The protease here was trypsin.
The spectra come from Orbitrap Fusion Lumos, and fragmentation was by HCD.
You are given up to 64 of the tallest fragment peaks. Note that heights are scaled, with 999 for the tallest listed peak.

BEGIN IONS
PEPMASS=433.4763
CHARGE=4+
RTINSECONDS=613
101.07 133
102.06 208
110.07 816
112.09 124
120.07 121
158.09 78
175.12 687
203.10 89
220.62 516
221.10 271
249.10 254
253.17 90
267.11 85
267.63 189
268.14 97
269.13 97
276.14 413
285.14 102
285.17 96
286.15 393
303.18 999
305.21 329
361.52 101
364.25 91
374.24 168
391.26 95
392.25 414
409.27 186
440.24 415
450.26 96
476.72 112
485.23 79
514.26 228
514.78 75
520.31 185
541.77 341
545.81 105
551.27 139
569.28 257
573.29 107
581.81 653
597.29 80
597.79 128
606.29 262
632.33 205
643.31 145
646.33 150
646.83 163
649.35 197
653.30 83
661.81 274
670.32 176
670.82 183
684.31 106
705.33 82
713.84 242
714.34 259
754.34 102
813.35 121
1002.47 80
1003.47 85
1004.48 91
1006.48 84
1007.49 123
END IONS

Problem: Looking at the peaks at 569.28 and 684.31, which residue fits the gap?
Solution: The match is aspartate (D): gap 115.03, residue mass 115.03.

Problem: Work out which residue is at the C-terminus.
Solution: Arginine [R].

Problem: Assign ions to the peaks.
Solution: 101.07 -> immonium Q; 102.06 -> immonium E; 110.07 -> immonium H; 112.09 -> immonium R-NH3; 158.09 -> y1-NH3; 175.12 -> y1; 220.62 -> y3++; 249.10 -> int EH-H2O; 267.11 -> int EH; 276.14 -> y4-H2O++; 285.14 -> y4++; 285.17 -> y2-H2O; 286.15 -> y2-NH3; 303.18 -> y2; 305.21 -> tag ion; 361.52 -> y8+++; 364.25 -> a1; 392.25 -> b1; 440.24 -> y3; 476.72 -> y7-NH3++; 485.23 -> y7++; 514.26 -> int LRED; 520.31 -> b2; 541.77 -> y8++; 551.27 -> y4-H2O; 569.28 -> y4; 573.29 -> b7-NH3++; 581.81 -> b7++; 597.29 -> y9-H2O++; 606.29 -> y9++; 646.33 -> b8++; 646.83 -> b8++ isotope; 649.35 -> b3; 661.81 -> y10-NH3++; 670.32 -> y10++; 670.82 -> y10++ isotope; 684.31 -> y5; 813.35 -> y6

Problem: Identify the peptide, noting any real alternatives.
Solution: (tmtpro)-SQELREDEHQR, 99%

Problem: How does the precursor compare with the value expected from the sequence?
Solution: Calculated m/z 433.4740 implies an error of +5.4 ppm.

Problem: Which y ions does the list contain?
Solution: y1, y2, y3, y4, y5, y6, y7, y8, y9 and y10.